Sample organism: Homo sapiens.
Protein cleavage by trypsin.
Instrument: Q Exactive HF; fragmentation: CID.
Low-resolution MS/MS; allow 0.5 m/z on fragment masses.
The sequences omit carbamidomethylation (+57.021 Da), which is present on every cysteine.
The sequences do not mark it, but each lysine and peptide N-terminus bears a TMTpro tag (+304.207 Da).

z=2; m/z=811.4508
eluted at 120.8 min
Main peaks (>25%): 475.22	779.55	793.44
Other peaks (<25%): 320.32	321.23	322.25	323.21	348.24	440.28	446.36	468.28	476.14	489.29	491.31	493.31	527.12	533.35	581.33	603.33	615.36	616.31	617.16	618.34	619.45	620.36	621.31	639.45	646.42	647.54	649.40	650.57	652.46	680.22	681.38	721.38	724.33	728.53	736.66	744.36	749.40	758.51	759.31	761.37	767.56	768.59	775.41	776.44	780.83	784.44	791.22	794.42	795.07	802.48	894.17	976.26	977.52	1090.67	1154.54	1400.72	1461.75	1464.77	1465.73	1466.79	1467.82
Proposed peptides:
1) YIFTM[Oxidation]LSSLAR (0.90)
Modified residues: oxidation on M5
Calculated mass: 1620.8870 Da
Mass error: +0.0 ppm
Intensity explained: 16%
Taxon: Homo sapiens
Precursor neutral mass: 1620.887 Da
Identified fragments: 793.44 is y7, 794.42 is y7 iso1, 802.48 is precursor-H2O++, 775.41 is y7-H2O, 468.28 is b1, 728.53 is b3, 646.42 is y6